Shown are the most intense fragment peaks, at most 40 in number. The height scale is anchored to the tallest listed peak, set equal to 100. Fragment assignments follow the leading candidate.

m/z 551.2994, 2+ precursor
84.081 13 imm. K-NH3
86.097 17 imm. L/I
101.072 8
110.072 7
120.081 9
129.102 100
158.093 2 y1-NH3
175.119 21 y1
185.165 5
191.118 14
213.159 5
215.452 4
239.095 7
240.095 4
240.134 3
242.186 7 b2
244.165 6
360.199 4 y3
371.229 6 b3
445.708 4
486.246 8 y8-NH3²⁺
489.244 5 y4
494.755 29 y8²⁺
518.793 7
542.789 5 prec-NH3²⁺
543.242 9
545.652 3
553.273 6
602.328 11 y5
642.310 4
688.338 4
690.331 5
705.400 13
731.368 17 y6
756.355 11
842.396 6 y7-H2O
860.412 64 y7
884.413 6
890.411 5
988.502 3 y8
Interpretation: IKEELENAR, very strong, 99%
Modified residues: none; Chemical formula: C46H80N14O17; Calculated mass: 1100.5826 Da; Share of listed intensity explained: 47%; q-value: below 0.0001; Organism: Frankia alni; Neutral mass: 1100.584 Da

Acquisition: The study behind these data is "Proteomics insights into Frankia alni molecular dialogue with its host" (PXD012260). Derived from Frankia alni ACN14a. The sample: strain: ACN14a. Digestion protease: trypsin. The measurements were made on Q Exactive.